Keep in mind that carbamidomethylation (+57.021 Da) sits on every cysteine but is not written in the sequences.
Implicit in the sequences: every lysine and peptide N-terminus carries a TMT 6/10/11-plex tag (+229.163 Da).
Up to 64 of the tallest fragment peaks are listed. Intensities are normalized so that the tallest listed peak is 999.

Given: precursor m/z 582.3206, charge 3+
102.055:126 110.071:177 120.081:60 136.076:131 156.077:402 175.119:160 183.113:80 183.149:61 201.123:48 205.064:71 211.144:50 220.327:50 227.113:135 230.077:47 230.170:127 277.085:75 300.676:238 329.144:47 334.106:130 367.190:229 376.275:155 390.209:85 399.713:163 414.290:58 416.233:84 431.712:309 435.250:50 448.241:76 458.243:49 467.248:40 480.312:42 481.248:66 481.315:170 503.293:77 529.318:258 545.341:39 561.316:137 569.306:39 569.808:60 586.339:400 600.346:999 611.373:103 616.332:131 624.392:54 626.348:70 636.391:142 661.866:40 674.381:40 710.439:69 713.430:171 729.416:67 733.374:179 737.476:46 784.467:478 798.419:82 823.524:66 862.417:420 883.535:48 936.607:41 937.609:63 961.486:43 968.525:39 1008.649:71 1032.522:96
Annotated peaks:
m/z 175.12: y1 +R
m/z 390.21: y3 +TN
m/z 503.29: y4 +L
m/z 600.35: y5 +P
m/z 300.68: y5^2
m/z 713.43: y6 +L
m/z 784.47: y7 +A
m/z 883.54: y8 +V
m/z 416.23: b2 +DA
m/z 529.32: b3 +I
m/z 586.34: b4 +G
m/z 733.37: b5 +M(+15.99)
m/z 862.42: b6 +E
m/z 961.49: b7 +V
m/z 1032.52: b8 +A
m/z 798.42: b6-CH4SO
m/z 968.53: b8-CH4SO
m/z 183.15: internal LP-CO
m/z 205.06: internal GM(+15.99)
m/z 211.14: internal LP
m/z 277.09: internal M(+15.99)E
m/z 334.11: internal GM(+15.99)E
m/z 102.06: imm(E)
m/z 230.17: tag ion
Call: DAIGM(+15.99)EVALPLTNR
Conf.: 99%
Lower-ranked matches: n/a
Mods: oxidation on M5 | Molecular formula: C72[13C]4H130N19[15N]O24S | Calculated monoisotopic mass: 1743.9392 Da | Error: +0.4 ppm | Bonds covered: 11 of 13 | Precursor neutral mass: 1743.940 Da | Order not fixed by the main ion series: D1-A2, T12-N13

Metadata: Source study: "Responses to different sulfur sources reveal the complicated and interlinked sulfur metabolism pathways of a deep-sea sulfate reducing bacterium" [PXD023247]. The sample was sourced from Oceanidesulfovibrio marinus. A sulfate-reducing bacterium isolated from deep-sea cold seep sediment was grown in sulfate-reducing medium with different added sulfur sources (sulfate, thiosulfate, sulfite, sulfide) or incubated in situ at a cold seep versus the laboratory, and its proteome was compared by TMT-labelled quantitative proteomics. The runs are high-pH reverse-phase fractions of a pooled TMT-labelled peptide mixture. The sample: run type: fraction series; strain: CS1; material: cells. Protease used: trypsin. Which instrument and fragmentation? Q Exactive Plus and HCD.